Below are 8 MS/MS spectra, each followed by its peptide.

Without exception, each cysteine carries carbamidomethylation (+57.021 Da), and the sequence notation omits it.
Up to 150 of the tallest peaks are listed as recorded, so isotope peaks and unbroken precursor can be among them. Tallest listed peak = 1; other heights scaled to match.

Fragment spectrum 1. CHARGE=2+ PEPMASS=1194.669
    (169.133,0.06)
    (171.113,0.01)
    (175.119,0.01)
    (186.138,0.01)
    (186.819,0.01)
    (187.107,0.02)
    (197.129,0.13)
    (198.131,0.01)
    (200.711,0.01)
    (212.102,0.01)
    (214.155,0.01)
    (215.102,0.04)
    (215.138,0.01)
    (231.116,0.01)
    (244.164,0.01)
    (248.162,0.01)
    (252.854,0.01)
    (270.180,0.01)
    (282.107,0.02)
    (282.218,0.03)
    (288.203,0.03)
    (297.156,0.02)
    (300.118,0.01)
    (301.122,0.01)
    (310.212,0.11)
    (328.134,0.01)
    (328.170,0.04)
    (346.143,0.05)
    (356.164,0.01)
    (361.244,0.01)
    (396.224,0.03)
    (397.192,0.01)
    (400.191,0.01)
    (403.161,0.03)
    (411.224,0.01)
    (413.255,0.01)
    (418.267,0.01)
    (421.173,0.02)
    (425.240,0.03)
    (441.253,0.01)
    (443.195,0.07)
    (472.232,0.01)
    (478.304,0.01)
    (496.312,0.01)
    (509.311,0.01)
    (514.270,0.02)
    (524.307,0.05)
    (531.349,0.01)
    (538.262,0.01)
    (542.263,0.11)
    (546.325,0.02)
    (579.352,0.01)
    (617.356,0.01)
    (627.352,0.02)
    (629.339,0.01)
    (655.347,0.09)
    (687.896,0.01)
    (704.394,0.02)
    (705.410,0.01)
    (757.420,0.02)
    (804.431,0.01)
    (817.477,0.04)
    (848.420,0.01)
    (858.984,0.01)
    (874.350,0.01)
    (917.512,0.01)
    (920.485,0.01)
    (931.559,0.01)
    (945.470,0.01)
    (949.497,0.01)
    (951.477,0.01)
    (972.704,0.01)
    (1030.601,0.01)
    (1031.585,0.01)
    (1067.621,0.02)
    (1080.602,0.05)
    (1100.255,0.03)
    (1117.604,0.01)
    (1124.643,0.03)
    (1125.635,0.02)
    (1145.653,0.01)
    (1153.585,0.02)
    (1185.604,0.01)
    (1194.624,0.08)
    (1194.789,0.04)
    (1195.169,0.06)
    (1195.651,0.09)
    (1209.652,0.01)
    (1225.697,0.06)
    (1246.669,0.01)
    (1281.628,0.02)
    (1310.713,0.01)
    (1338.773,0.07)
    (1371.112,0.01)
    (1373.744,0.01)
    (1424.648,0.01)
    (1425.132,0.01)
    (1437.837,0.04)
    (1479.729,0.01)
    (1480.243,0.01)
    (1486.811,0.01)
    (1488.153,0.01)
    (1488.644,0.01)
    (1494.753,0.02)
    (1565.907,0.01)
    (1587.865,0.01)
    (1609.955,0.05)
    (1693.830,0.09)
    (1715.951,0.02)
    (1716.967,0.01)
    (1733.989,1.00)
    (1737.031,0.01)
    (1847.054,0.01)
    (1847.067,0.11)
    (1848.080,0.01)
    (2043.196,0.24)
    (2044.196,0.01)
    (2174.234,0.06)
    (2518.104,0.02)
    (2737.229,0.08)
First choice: DVMPVIPAQVITGHILSAGQLTK (confidence 0.99)
Monoisotopic mass: 2387.3247 Da
Peak annotations: 169.133: int. PV-28 | 187.107: a2 | 197.129: int. PV | 198.131: int. PV M+1 | 215.102: b2 | 215.138: int. IT | 231.116: int. VM | 248.162: y2 | 297.156: int. PAQ | 310.212: int. PVI | 328.134: b3-18 | 328.170: int. VMP | 346.143: b3 | 361.244: y3 | 396.224: int. PAQV | 441.253: int. MPVI | 443.195: b4 | 478.304: int. PVIPA | 509.311: int. PAQVI | 514.270: a5 | 542.263: b5 | 546.325: y5 | 617.356: y6 | 627.352: a6 | 655.347: b6 | 704.394: y7 | 817.477: y8 | 858.984: y17-17(2+) | 1067.621: y10 | 1124.643: y11 | 1225.697: y12 | 1338.773: y13 | 1437.837: y14 | 1565.907: y15 | 1733.989: y17 | 1847.067: y18 | 1848.080: y18 M+1 | 2043.196: y20 | 2044.196: y20 M+1 | 2174.234: y21

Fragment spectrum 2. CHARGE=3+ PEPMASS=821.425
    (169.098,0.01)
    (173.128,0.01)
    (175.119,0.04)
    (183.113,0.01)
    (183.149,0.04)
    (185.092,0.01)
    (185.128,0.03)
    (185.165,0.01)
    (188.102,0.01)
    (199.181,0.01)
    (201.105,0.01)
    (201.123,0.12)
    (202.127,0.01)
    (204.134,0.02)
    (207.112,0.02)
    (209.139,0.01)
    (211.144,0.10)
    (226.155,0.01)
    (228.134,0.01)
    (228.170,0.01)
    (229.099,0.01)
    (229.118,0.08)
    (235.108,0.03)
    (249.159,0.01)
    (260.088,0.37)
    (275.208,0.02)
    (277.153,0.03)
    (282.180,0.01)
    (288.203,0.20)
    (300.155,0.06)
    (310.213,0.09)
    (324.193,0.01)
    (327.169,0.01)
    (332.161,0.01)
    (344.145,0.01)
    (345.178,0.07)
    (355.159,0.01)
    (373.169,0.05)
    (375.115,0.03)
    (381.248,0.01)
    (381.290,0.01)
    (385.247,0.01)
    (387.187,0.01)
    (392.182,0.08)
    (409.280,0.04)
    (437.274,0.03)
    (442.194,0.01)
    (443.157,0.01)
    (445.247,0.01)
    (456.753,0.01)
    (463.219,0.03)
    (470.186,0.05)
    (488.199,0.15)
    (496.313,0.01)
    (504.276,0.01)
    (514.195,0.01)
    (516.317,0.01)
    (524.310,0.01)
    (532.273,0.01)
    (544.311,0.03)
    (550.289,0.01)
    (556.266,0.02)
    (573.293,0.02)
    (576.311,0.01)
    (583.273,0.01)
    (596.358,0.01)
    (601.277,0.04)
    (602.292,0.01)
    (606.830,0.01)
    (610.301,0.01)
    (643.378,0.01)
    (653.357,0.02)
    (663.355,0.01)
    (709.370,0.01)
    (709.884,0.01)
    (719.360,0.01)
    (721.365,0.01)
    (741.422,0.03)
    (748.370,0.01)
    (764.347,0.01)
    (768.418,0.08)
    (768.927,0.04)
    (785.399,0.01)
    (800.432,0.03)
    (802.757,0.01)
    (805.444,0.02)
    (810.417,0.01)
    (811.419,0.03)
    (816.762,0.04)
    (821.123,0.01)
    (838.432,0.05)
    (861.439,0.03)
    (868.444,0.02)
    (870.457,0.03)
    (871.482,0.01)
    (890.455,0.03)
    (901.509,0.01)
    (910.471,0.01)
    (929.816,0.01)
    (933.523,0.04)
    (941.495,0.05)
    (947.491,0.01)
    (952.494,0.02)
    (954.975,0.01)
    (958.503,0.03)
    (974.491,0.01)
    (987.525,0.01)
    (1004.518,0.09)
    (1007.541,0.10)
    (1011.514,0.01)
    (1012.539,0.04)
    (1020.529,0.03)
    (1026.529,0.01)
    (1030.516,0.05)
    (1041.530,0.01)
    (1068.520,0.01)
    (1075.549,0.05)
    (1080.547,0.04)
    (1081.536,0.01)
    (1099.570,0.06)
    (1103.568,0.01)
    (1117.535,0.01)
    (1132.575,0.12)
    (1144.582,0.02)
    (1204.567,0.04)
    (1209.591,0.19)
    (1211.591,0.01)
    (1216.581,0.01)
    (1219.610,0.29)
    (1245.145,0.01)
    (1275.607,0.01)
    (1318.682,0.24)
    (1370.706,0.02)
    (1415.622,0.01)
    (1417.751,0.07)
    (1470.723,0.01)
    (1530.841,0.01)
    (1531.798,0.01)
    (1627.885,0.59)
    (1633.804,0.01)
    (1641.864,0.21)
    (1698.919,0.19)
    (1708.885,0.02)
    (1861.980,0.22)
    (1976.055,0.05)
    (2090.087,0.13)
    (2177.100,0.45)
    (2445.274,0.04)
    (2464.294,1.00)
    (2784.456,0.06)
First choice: SGDIDIYAPLVVSGAGFFNTYKK (confidence 0.99)
Monoisotopic mass: 2461.2529 Da
Peak annotations: 260.088: b3 | 275.208: y2 | 282.180: int. APL | 310.213: int. PLV | 332.161: int. YAP | 344.145: int. DID | 345.178: a4 | 355.159: b4-18 | 373.169: b4 | 381.248: int. APLV | 392.182: int. DIY | 409.280: int. PLVV | 463.219: int. DIYA | 470.186: b5-18 | 488.199: b5 | 496.313: int. PLVVS | 583.273: b6-18 | 601.277: b6 | 610.301: y11(2+) | 653.357: y5 | 709.370: y13(2+) | 764.347: b7 | 800.432: y6 | 805.444: y15-18(2+) | 947.491: y7 | 1004.518: y8 | 1075.549: y9 | 1132.575: y10 | 1144.582: b11 | 1219.610: y11 | 1318.682: y12 | 1417.751: y13 | 1530.841: y14 | 1627.885: y15 | 1698.919: y16 | 1861.980: y17 | 2090.087: y19

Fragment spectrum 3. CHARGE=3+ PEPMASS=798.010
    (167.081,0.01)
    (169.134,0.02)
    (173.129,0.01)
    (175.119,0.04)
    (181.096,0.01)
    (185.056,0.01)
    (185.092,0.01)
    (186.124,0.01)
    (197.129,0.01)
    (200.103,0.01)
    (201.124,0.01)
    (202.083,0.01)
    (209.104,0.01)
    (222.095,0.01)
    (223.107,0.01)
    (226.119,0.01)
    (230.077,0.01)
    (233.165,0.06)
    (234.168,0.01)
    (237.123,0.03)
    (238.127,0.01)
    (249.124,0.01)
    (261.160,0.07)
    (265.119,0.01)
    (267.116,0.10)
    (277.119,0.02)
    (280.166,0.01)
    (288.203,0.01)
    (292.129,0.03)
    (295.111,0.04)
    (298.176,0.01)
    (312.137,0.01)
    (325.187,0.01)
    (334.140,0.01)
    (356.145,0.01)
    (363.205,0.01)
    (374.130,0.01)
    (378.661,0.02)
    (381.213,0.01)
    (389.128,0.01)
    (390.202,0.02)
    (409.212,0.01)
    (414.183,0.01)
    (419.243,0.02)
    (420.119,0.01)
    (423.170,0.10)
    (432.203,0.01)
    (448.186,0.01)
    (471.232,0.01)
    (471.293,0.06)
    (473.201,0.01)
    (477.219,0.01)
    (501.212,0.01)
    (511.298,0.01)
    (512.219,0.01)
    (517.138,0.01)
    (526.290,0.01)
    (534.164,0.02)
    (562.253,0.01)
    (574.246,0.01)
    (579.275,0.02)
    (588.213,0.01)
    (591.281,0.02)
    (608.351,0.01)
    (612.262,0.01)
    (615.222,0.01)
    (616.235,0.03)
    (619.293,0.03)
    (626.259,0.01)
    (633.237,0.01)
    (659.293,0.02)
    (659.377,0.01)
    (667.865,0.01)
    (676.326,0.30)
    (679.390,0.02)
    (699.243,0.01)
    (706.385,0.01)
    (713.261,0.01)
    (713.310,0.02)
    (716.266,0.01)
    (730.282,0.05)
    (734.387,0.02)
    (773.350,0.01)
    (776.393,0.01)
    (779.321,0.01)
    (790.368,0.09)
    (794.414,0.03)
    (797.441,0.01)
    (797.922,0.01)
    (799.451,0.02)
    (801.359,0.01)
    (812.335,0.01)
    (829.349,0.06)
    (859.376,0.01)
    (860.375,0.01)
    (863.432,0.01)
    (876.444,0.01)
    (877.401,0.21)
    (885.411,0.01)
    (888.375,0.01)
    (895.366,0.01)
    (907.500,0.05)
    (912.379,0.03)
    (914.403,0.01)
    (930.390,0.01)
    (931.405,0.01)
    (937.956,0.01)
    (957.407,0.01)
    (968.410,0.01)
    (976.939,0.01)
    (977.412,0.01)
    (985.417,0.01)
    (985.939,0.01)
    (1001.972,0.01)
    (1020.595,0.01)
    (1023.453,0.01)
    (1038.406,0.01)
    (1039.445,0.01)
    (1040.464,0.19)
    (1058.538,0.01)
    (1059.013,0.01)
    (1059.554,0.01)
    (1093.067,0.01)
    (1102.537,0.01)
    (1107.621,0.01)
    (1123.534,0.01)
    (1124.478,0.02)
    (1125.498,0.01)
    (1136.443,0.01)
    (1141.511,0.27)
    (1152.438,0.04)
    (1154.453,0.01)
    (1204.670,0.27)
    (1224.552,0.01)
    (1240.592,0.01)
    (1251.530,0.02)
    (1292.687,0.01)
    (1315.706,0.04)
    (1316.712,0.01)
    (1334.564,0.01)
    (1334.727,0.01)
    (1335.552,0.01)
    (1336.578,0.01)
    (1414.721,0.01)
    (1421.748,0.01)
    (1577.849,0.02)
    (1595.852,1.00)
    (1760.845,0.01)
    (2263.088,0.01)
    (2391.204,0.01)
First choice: MYQPVCGSDNVTYSNPCMLR (confidence 0.99)
Monoisotopic mass: 2391.0116 Da
Peak annotations: 169.134: int. PV-28 | 173.129: int. VT-28 | 175.119: y1 | 197.129: int. PV | 201.124: int. VT | 202.083: int. SN | 226.119: int. QP | 230.077: int. DN | 237.123: int. TY-28 | 238.127: int. TY-28 M+1 | 265.119: int. TY | 267.116: a2 | 288.203: y2 | 292.129: int. YQ | 295.111: b2 | 325.187: int. QPV | 374.130: int. GSDN | 389.128: int. PCM | 414.183: int. PVCG | 419.243: y3 | 420.119: int. CGSD | 423.170: b3 | 501.212: int. PVCGS | 512.219: y8-17(2+) | 562.253: y4-17 | 579.275: y4 | 616.235: int. PVCGSD | 619.293: b5 | 676.326: y5 | 773.350: y6-17 | 779.321: b6 | 790.368: y6 | 860.375: y7-17 | 877.401: y7 | 1038.406: b9 | 1040.464: y8 | 1124.478: y9-17 | 1141.511: y9 | 1152.438: b10 | 1240.592: y10

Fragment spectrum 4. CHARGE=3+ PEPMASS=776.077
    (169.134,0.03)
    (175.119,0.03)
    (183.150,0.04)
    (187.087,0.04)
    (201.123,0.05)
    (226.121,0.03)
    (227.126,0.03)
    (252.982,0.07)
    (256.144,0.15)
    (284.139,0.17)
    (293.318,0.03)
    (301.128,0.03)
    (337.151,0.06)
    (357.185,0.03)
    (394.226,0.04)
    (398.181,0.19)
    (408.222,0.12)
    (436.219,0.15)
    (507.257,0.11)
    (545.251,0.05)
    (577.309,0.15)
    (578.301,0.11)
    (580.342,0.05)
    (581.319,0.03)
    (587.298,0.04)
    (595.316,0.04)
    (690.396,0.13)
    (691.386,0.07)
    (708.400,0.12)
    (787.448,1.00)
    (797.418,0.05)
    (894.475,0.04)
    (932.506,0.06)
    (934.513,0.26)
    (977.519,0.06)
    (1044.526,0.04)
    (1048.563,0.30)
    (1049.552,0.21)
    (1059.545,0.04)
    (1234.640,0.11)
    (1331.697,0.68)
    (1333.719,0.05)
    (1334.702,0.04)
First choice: QPAGVAALWTPWNFPLGMITR (confidence 0.99)
Monoisotopic mass: 2325.2092 Da
Peak annotations: 175.119: y1 | 226.121: b2 | 256.144: int. PW-28 | 284.139: int. PW | 301.128: int. WN | 337.151: b4-17 | 394.226: y7(2+) | 398.181: int. PWN | 436.219: b5-17 | 507.257: b6-17 | 545.251: int. PWNF | 577.309: y5 | 578.301: b7-17 | 595.316: b7 | 690.396: y6 | 691.386: b8-17 | 708.400: b8 | 787.448: y7 | 894.475: b9 | 934.513: y8 | 977.519: b10-18 | 1048.563: y9 | 1234.640: y10 | 1331.697: y11

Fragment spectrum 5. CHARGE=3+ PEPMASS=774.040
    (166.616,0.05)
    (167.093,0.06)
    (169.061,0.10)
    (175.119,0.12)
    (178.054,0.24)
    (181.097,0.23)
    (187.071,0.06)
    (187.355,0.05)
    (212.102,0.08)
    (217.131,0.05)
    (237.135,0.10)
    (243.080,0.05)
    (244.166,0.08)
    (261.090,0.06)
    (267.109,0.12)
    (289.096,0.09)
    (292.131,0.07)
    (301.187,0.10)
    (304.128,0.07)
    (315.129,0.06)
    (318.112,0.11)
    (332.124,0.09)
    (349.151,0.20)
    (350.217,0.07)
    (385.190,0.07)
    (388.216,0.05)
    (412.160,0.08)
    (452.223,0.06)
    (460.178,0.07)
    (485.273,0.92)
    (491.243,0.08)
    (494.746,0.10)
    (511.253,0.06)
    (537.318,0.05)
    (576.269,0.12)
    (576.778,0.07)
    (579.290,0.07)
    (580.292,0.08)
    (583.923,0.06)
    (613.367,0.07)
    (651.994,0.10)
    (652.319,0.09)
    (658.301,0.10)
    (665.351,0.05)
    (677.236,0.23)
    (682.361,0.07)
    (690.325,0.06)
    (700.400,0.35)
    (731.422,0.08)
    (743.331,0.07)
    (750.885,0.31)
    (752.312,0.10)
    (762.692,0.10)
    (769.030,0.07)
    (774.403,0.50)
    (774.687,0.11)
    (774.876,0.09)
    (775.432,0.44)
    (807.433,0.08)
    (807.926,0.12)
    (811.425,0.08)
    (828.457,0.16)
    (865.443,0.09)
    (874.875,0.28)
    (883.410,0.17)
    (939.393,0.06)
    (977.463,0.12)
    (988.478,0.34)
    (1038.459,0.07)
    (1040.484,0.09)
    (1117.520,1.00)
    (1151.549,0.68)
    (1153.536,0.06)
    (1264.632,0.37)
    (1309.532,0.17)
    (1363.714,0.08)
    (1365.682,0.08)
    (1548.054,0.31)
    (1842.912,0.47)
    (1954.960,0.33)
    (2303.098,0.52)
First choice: EGYQNDLHVLYCQSKPSGPK (confidence 0.99)
Monoisotopic mass: 2319.0954 Da
Peak annotations: 169.061: b2-18 | 187.071: b2 | 237.135: int. HV | 244.166: y2 | 289.096: int. CQ | 292.131: int. YQ | 301.187: y3 | 332.124: b3-18 | 349.151: int. GYQ | 350.217: int. LHV | 388.216: y4 | 460.178: b4-18 | 485.273: y5 | 494.746: y9(2+) | 576.778: b10-17(2+) | 613.367: y6 | 658.301: b11-17(2+) | 682.361: y12(2+) | 700.400: y7 | 750.885: y13(2+) | 807.433: y14(2+) | 811.425: y8-17 | 828.457: y8 | 939.393: b8-18 | 977.463: y17-17(2+) | 988.478: y9 | 1038.459: b9-18 | 1151.549: y10 | 1264.632: y11 | 1363.714: y12 | 1842.912: y16

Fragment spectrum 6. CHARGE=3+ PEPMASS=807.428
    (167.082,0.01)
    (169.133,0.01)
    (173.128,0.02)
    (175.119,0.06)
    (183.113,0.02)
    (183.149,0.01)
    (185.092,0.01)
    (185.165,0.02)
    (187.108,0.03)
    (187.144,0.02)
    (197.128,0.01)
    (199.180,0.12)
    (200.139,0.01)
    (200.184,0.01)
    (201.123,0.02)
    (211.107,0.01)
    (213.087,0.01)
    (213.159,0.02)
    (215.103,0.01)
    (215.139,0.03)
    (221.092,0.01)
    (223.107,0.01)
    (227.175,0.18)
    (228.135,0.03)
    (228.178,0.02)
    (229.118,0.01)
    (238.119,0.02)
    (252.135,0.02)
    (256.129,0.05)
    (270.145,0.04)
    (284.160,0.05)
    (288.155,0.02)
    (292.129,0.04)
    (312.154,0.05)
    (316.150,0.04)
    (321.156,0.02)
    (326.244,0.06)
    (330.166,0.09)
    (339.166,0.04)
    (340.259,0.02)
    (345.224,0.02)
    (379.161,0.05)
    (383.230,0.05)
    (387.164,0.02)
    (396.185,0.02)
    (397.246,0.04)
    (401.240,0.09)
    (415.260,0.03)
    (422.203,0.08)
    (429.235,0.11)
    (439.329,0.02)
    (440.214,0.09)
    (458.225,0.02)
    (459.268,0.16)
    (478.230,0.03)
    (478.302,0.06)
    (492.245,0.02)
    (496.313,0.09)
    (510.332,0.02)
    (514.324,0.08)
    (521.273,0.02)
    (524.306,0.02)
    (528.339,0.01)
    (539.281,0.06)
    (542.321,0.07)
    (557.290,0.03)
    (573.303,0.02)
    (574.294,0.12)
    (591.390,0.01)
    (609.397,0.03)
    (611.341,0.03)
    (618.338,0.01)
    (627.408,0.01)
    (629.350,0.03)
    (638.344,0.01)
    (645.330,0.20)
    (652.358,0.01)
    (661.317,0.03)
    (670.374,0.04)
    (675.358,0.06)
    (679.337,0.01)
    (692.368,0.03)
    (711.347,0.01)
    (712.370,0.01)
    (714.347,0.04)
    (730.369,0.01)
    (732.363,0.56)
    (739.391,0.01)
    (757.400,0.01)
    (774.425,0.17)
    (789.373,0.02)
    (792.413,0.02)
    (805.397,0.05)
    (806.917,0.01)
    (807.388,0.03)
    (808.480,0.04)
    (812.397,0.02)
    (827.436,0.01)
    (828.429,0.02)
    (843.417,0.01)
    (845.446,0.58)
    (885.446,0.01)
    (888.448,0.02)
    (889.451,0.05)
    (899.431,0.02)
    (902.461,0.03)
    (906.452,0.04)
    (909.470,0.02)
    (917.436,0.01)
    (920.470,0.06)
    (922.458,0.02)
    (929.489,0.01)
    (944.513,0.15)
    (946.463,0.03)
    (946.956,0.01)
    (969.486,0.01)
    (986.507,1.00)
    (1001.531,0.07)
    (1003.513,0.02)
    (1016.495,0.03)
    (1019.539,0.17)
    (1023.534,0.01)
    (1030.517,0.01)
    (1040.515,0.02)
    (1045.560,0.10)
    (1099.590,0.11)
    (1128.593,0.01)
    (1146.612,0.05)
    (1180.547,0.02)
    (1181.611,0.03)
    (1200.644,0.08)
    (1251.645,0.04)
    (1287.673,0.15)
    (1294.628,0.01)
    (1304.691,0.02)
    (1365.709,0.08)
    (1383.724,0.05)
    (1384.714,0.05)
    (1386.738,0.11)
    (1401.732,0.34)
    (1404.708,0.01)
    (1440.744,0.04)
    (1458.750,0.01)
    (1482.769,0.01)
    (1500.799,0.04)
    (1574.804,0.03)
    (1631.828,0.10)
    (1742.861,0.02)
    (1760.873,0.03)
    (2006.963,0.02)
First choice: LTDVLSYQVPGTTTVLSADNGIR (confidence 0.99)
Monoisotopic mass: 2419.2595 Da
Peak annotations: 173.128: int. LS-28 | 175.119: y1 | 183.113: int. LS-18 | 185.165: int. VL-28 | 187.108: int. DV-28 | 187.144: a2 | 197.128: b2-18 | 200.139: int. QV-28 | 201.123: int. LS | 213.159: int. VL | 215.103: int. DV | 215.139: b2 | 228.135: int. QV | 238.119: int. PGT-18 | 256.129: int. PGT | 292.129: int. YQ | 312.154: b3-18 | 316.150: int. TDV | 330.166: b3 | 345.224: y3 | 379.161: int. SYQ | 401.240: a4 | 429.235: b4 | 458.225: int. PGTTT | 459.268: y4 | 478.230: int. SYQV | 492.245: int. LSYQ | 514.324: a5 | 524.306: b5-18 | 542.321: b5 | 557.290: int. PGTTTV | 574.294: y5 | 611.341: b6-18 | 629.350: b6 | 645.330: y6 | 692.368: y14-18(2+) | 714.347: y7-18 | 732.363: y7 | 792.413: b7 | 827.436: y8-18 | 845.446: y8 | 902.461: b8-18 | 920.470: b8 | 944.513: y9 | 1001.531: b9-18 | 1019.539: b9 | 1045.560: y10 | 1128.593: y11-18 | 1146.612: y11 | 1383.724: y14-18 | 1401.732: y14 | 1458.750: b14-18 | 1500.799: y15

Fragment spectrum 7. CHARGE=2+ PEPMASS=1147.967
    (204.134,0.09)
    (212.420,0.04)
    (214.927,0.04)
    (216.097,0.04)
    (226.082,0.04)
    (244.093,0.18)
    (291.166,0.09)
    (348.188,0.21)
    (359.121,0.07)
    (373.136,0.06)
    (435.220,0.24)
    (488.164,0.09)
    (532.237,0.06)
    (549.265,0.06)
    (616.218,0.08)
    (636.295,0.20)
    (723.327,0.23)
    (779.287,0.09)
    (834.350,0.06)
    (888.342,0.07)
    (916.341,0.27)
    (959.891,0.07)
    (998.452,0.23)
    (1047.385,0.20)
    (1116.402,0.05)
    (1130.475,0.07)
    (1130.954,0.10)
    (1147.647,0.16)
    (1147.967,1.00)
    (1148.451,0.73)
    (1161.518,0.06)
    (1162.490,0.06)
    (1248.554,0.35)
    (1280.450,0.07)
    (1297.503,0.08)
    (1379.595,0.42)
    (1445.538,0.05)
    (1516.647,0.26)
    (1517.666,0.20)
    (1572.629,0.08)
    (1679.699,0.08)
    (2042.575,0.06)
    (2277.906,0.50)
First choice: NEDEQYHMSYFQSSNSGSGK (confidence 0.99)
Monoisotopic mass: 2293.9182 Da
Peak annotations: 204.134: y2 | 216.097: a2 | 226.082: b2-18 | 244.093: b2 | 291.166: y3 | 348.188: y4 | 359.121: b3 | 373.136: int. DEQ | 435.220: y5 | 488.164: b4 | 532.237: y6-17 | 549.265: y6 | 616.218: b5 | 636.295: y7 | 723.327: y8 | 779.287: b6 | 834.350: y9-17 | 916.341: b7 | 959.891: y17-18(2+) | 998.452: y10 | 1047.385: b8 | 1116.402: b9-18 | 1147.967: precursor(2+) | 1161.518: y11 | 1248.554: y12 | 1280.450: b10-17 | 1297.503: b10 | 1379.595: y13 | 1516.647: y14 | 1572.629: b12 | 1679.699: y15

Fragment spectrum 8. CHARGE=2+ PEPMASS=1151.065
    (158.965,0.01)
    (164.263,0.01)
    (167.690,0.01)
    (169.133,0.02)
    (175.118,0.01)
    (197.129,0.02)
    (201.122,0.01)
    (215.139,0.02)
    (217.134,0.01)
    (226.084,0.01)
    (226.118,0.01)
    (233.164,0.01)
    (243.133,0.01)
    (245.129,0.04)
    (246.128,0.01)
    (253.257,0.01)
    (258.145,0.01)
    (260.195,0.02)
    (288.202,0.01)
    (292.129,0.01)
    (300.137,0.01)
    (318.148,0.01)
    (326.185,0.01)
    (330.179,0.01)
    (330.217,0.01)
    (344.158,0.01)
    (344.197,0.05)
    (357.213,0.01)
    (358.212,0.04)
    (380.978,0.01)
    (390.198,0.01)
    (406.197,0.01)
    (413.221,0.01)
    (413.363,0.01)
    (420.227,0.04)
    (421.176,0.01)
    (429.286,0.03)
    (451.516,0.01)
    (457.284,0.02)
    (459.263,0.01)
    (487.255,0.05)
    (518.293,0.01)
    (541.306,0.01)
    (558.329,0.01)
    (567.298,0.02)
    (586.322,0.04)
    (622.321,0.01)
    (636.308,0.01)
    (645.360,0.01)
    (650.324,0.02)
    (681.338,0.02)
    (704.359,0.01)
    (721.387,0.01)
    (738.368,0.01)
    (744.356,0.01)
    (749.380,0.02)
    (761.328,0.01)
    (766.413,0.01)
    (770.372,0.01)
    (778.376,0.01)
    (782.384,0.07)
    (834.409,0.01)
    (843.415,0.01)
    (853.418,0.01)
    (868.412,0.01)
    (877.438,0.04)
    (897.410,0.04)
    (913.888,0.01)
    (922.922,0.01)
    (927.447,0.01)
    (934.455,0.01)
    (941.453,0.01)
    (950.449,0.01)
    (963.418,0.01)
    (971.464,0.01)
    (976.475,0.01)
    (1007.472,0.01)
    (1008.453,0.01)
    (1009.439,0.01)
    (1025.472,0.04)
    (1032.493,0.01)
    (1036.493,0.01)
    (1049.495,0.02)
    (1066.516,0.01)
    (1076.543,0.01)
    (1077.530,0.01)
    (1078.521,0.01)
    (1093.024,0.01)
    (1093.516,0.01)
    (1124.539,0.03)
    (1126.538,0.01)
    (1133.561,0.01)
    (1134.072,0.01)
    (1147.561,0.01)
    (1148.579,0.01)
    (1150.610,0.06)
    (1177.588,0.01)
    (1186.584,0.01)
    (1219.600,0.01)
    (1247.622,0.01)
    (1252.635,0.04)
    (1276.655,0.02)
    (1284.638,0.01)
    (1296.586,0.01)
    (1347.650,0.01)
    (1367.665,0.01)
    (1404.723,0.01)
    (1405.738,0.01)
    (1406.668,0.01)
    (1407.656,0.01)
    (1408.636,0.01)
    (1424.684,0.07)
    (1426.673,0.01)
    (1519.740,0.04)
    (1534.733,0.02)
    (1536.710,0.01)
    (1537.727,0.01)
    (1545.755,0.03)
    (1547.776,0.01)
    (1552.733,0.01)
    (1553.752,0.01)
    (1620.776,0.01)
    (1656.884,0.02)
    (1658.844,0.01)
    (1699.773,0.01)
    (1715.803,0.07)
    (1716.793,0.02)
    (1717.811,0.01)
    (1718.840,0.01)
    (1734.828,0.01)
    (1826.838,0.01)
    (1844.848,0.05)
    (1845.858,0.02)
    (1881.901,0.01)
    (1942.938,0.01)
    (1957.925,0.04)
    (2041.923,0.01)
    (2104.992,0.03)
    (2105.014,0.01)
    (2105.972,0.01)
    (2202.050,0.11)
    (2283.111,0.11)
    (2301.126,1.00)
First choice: VPFIEYQGDKVQDTNFCIK (confidence 0.99)
Monoisotopic mass: 2300.1147 Da
Peak annotations: 169.133: a2 | 197.129: b2 | 215.139: int. IE-28 | 217.134: int. PF-28 | 243.133: int. IE | 245.129: int. PF | 260.195: y2 | 292.129: int. YQ | 326.185: b3-18 | 344.197: b3 | 358.212: int. PFI | 406.197: int. IEY | 420.227: y3 | 429.286: a4 | 457.284: b4 | 487.255: int. PFIE | 558.329: a5 | 567.298: y4 | 586.322: b5 | 681.338: y5 | 721.387: a6 | 749.380: b6 | 778.376: int. PFIEYQ | 782.384: y6 | 877.438: b7 | 897.410: y7 | 922.922: y15(2+) | 941.453: b16(2+) | 1008.453: y8-17 | 1025.472: y8 | 1049.495: b9 | 1093.024: y18-17(2+) | 1093.516: y18-17(2+) M+1 | 1124.539: y9 | 1177.588: b10 | 1252.635: y10 | 1276.655: b11 | 1367.665: y11 | 1404.723: b12 | 1405.738: b12 M+1 | 1406.668: y12-18 | 1407.656: y12-17 | 1424.684: y12 | 1519.740: b13 | 1534.733: y13-18 | 1552.733: y13 | 1620.776: b14 | 1715.803: y14 | 1716.793: y14 M+1 | 1734.828: b15 | 1826.838: y15-18 | 1844.848: y15 | 1845.858: y15 M+1 | 1881.901: b16 | 1957.925: y16 | 2041.923: b17 | 2104.992: y17 | 2202.050: y18 | 2301.126: precursor

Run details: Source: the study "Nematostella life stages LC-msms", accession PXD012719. The sample was sourced from Nematostella vectensis. Proteins were digested with trypsin. The instrument was Q Exactive. The software merged each recognised isotope cluster into one peak at charge 1.